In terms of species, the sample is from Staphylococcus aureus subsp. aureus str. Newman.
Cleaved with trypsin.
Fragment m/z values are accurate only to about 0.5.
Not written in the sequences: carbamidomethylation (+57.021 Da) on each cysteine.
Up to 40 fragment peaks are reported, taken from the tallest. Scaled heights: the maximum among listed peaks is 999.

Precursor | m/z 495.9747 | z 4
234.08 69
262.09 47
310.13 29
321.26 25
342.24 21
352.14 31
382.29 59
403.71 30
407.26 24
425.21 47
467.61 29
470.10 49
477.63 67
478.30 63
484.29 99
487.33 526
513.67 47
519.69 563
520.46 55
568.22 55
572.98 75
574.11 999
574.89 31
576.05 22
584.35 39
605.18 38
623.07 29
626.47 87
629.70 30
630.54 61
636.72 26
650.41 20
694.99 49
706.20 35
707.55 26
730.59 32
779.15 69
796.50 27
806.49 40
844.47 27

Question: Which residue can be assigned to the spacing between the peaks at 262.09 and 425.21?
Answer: A gap of 163.12 fits tyrosine (Y), residue mass 163.06.

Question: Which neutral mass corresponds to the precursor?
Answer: 1979.870 Da, obtained as 4 × (m/z − 1.00728).

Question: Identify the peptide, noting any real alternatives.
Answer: NFYPAEDYHQDYYKK
Conf.: 99%

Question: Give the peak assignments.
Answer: y6 = 844.47; y8++ = 572.98; y9++ = 630.54; y10++ = 694.99; y11+++ = 487.33; y12+++ = 519.69; y13+++ = 574.11; b2 = 262.09; b3 = 425.21; y4-NH3 = 584.35; b3-H2O = 407.26; a2 = 234.08

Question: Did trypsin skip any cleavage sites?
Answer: 1, namely after K14.

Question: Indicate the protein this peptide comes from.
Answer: Peptide methionine sulfoxide reductase MsrA 2 (msrA2, P65445), residues 136 to 150.